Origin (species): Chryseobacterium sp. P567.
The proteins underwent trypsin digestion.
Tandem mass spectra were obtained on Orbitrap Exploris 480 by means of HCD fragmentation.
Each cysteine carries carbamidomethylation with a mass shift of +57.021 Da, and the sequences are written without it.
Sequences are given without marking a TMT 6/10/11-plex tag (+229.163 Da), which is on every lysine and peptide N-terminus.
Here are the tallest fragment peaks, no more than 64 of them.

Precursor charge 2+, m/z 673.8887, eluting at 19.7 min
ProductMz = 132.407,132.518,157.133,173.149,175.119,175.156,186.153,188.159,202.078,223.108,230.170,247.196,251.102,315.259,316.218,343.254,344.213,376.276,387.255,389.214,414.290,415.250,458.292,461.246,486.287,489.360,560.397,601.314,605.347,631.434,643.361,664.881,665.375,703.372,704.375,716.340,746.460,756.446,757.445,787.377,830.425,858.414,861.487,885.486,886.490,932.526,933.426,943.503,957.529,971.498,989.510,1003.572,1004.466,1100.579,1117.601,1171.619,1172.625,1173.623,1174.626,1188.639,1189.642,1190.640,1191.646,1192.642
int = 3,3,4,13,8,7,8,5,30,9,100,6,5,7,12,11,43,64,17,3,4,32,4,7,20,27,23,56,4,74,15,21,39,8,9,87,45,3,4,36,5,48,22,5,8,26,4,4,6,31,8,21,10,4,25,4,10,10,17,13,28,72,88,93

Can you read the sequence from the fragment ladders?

Neutral precursor mass: 1345.763 Da, from m/z 673.8887 at charge 2+.

y ladder as read from the C-terminus, with water plus a proton (19.018) as the base:
y1 376.276: +357.258 = K(+229.16)
y2 489.360: +113.084 = L/I
y3 560.397: +71.037 = A
y4 631.434: +71.037 = A
y5 746.460: +115.026 = D
y6 861.487: +115.027 = D
y7 932.526: +71.039 = A
Last y -> MH+ (whole peptide): 414.24 = tentatively A + N, or G + Q, after taking off the terminal +229.16, order unknown

b-ion ladder, read starting at the N-terminus, from a single proton (1.007):
b1 344.213: +343.206 = N with the terminal +229.16
b2 415.250: +71.037 = A
b3 486.287: +71.037 = A
b4 601.314: +115.027 = D
b5 716.340: +115.026 = D
b6 787.377: +71.037 = A
b7 858.414: +71.037 = A
b8 971.498: +113.084 = L/I
Going from the last b ion to the whole peptide (MH+ minus water): 357.26 = K(+229.16)

The matched peptide reads NAADDAALK and has a calculated mass of 1345.761 Da. The masses do not tell L from I, so that choice is not read from the ladders.

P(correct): 99%
Fragment assignments:
y1: 376.276
y2: 489.360
y3: 560.397
y4: 631.434
y4 2+: 316.218
y5: 746.460
y6: 861.487
y7: 932.526
b1: 344.213
b2: 415.250
b3: 486.287
b4: 601.314
b5: 716.340
b6: 787.377
b7: 858.414
b8: 971.498
a2: 387.255
a3: 458.292
a7: 830.425
a8: 943.503
p-H2O 2+: 664.881
p-NH3 2+: 665.375
tag ion: 230.170